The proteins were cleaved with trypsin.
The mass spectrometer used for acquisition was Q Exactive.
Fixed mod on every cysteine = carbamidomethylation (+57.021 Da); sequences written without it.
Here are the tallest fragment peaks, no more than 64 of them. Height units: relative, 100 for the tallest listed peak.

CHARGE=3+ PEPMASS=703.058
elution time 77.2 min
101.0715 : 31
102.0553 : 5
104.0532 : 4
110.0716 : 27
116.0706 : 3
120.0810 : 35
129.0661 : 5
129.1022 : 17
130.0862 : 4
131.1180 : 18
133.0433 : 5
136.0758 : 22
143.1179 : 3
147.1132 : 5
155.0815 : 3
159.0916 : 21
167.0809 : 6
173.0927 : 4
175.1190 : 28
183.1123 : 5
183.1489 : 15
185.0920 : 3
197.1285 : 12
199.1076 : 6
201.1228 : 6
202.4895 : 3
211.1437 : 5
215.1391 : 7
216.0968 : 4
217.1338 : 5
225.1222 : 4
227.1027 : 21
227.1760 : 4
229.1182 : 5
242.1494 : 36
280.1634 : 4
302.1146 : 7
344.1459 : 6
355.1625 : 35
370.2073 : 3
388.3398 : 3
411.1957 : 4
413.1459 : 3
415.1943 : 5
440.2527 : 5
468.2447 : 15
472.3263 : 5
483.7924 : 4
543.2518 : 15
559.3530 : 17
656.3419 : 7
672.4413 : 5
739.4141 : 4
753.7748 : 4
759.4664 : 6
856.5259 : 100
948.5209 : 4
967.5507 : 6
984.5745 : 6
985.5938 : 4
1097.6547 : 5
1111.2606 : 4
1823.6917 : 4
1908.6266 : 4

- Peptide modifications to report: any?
  No, none.

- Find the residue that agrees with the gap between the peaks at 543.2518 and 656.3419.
  That is a gap of 113.0901, so it matches leucine or isoleucine (L/I) (residue mass 113.0841).

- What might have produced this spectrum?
  LQWDLPEQIQPSISLALR
Conf.: 0.99
Next best: none found

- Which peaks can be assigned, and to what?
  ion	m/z
y8	856.53
b2	242.15
PEQ internal	355.16
imm(Q)	101.07
y1	175.12
imm(W)	159.09
y5	559.35
b4	543.25
LPEQ internal	468.24
b5	656.34
y9	984.57
y9-NH3	967.55
y7	759.47
WDL internal	415.19
y6	672.44
y4	472.33
imm(E)	102.06
y10	1097.65
b2-NH3	225.12
y9-H2O++	483.79
b3-NH3	411.20
QIQ internal	370.21

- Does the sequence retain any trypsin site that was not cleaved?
  Count: 0.